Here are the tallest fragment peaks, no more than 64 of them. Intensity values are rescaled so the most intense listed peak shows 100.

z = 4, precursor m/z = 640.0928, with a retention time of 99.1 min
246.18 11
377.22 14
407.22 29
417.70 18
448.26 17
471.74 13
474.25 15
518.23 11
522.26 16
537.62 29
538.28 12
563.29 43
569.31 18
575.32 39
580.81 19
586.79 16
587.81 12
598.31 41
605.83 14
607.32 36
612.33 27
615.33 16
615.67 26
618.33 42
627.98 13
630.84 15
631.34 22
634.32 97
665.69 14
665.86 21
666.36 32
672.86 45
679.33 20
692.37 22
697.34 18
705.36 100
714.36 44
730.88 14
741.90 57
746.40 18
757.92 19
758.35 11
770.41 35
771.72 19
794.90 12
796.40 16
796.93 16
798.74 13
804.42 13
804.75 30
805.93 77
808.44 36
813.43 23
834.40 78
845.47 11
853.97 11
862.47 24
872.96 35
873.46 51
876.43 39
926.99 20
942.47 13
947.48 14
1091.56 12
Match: MNNALGLVETK[Acetyl]GLVGAIEAADAMVK
Conf.: 99%
Modified residues: acetylation on K11; Precursor mass error: +5.1 ppm; Bonds covered: 16 of 24
Peak labels:
| m/z | ion |
|---|---|
| 705.36 | y_7 |
| 634.32 | y_6 |
| 834.40 | y_8 |
| 805.93 | b_16^2+ |
| 741.90 | b_14^2+ |
| 873.46 | y_17^2+ 13C |
| 672.86 | y_14^2+ |
| 714.36 | b_7 |
| 563.29 | y_5 |
| 598.31 | b_11-H2O^2+ |
| 607.32 | b_11^2+ |
| 808.44 | y_16^2+ |
| 872.96 | y_17^2+ |
| 770.41 | b_15^2+ |
| 615.67 | y_18^3+ 13C |
| 862.47 | b_17^2+ |
| 813.43 | b_8 |
| 692.37 | b_13^2+ |
| 926.99 | b_18^2+ |
| 757.92 | y_15^2+ |
| 697.34 | b_7-NH3 |
| 417.70 | y_8^2+ |
| 448.26 | y_4 |
| 615.33 | y_18^3+ |
| 796.93 | b_16-H2O^2+ |
| 796.40 | b_8-NH3 |
| 474.25 | y_9^2+ |
| 377.22 | y_3 |
| 947.48 | y_9 |
| 942.47 | b_9 |
| 587.81 | y_12^2+ |
| 538.28 | y_11^2+ |
| 246.18 | y_2 |

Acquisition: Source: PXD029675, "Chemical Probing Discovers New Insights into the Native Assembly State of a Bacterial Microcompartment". The material is from Salmonella enterica subsp. enterica serovar Typhimurium str. LT2. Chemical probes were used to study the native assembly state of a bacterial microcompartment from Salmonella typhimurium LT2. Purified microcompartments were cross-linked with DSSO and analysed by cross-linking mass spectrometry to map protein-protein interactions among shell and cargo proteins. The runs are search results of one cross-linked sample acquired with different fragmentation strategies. Sample conditions: strain: LT2; treatment: DSSO cross-linker. Proteins were subjected to digestion with trypsin. Acquisition: CID on Orbitrap Fusion Lumos.